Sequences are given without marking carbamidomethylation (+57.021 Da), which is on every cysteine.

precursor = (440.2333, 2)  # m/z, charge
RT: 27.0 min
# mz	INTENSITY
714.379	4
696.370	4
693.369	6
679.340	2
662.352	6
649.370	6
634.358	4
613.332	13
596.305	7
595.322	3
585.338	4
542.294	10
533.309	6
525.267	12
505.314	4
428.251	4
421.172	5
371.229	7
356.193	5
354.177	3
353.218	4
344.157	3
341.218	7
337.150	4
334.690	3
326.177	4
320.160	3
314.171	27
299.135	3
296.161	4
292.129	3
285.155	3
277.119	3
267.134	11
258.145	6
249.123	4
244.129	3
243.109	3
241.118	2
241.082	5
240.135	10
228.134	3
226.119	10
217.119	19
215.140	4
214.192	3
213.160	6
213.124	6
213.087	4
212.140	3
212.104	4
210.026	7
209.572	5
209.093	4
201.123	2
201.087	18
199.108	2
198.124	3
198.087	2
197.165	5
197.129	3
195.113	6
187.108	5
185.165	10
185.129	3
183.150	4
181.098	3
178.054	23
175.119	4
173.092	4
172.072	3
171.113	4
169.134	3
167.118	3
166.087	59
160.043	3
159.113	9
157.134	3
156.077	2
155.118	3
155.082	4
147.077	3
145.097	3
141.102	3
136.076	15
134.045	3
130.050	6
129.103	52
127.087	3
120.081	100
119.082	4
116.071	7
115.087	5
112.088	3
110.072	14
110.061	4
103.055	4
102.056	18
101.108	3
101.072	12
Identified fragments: 166.087 -> y(1) | 267.134 -> y(2) | 258.145 -> b(2) | 371.229 -> b(3) | 428.251 -> b(4) | 542.294 -> b(5) | 613.332 -> b(6) | 714.379 -> b(7) | 249.123 -> y(2)-H2O | 320.160 -> y(3)-H2O | 240.135 -> b(2)-H2O | 241.118 -> b(2)-NH3 | 353.218 -> b(3)-H2O | 525.267 -> b(5)-NH3 | 595.322 -> b(6)-H2O | 596.305 -> b(6)-NH3 | 696.370 -> b(7)-H2O | 101.108 -> a(1) | 585.338 -> a(6) | 243.109 -> GNA internal | 285.155 -> IGN internal | 344.157 -> GNAT internal | 356.193 -> IGNA internal | 102.056 -> imm(E) | 120.081 -> imm(F)
Putative peptide: KEIGNATF, 0.99
Molecular formula: C39H62N10O13 | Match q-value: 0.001 | Observed mass: 878.452 Da | Specificity: one end was not made by the enzyme

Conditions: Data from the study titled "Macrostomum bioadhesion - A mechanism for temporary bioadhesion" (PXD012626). Taxon: Macrostomum lignano. Experimental condition: strain: DV1; material: tail tissue; extract: deglycosylated. Enzymatic digestion was performed using Lys-N. Acquired on Q Exactive with HCD.